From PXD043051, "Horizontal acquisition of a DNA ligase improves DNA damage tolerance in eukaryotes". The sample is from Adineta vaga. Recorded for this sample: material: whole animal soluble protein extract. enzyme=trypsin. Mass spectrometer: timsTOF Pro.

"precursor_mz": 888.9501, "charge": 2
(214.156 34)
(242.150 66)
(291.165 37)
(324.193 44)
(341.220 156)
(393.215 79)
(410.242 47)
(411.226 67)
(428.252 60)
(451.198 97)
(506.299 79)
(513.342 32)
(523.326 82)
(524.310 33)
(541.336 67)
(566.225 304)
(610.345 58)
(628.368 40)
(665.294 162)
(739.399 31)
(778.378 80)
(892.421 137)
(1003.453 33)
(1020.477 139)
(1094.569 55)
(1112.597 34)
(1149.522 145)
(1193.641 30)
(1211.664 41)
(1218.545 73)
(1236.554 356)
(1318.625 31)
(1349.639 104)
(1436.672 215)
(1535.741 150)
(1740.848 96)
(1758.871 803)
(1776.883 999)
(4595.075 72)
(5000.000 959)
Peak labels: 214.16 a2; 242.15 b2; 291.17 y3; 324.19 b3-17; 341.22 b3; 410.24 b4-18; 411.23 b4-17; 428.25 b4; 451.20 y4; 513.34 a5; 523.33 b5-18; 524.31 b5-17; 541.34 b5; 566.23 y5; 628.37 b6; 665.29 y6; 739.40 b7-18; 778.38 y7; 892.42 y8; 1003.45 y9-17; 1020.48 y9; 1112.60 b10; 1149.52 y10; 1211.66 b11; 1218.55 y11-18; 1236.55 y11; 1349.64 y12; 1436.67 y13; 1535.74 y14; 1776.88 p
Putative peptide: QLVSLSEQNLVDC[Carbamidomethyl]SGK
P(correct): 99%
Modifications: carbamidomethylation on C13
Theoretical neutral mass: 1775.8724 Da
Bond coverage: 12 of 15
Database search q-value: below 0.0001
Measured neutral mass: 1775.886 Da
Order not fixed by the main ion series: Q1-L2, S14-K16